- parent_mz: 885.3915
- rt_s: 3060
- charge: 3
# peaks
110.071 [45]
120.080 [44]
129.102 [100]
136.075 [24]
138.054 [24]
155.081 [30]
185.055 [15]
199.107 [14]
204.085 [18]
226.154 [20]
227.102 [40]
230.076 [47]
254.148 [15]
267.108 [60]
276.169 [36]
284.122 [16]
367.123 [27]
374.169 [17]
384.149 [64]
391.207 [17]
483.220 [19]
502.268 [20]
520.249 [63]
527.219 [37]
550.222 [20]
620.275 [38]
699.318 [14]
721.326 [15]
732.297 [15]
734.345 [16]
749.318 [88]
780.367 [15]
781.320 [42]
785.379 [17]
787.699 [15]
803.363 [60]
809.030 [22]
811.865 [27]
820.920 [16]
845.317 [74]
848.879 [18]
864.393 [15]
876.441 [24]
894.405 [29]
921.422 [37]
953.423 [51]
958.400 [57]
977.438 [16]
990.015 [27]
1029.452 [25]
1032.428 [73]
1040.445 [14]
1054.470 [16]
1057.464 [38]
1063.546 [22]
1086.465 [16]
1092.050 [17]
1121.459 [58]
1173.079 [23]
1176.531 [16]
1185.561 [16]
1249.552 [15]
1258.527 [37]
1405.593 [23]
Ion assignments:
110.07: imm(H)
120.08: imm(F)
136.08: imm(Y)
155.08: PG internal
199.11: EP-CO internal
227.10: EP internal
230.08: b2
254.15: PGV internal
267.11: HE internal
276.17: FK internal
284.12: EPG internal
367.12: b4-NH3
374.17: PEF internal
384.15: b4
391.21: PGVH internal
483.22: b5
520.25: PGVHE internal
527.22: y5
620.28: b6
721.33: a7
732.30: b7-NH3
749.32: b7
781.32: y8-CH4SO
809.03: y22³⁺
811.87: y14²⁺
845.32: y8
848.88: b15²⁺
894.41: y9-CH4SO
921.42: y17-CH4SO²⁺
953.42: y17²⁺
958.40: y9
1032.43: b10
1054.47: y19-CH4SO²⁺
1057.46: y10-CH4SO
1086.47: y19²⁺
1121.46: y10
1185.56: y11-CH4SO
1249.55: y11
1258.53: b12
1405.59: b13
Match: DNPGVHEPGEPEFKYIGNM(+15.99)HGNEA
Posterior probability: 99%
Theoretical neutral mass: 2653.1503 Da
Precursor mass error: +0.9 ppm
Intensity explained: 71%
Cleavages seen: 12 of 23
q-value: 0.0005
From protein: Carboxypeptidase E (CPE, P16870)
Observed mass: 2653.153 Da

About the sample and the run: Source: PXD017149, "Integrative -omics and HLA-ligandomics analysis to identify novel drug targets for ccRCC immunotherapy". The sample analysed here came from Homo sapiens. Conditions of this sample: material: tumor tissue; clinical group: clear cell renal cell carcinoma; extract: HLA class II peptides (Tü39 and L243 immunoprecipitation). Enzyme field: none; sample not digested. Spectra from LTQ Orbitrap, fragmentation method HCD.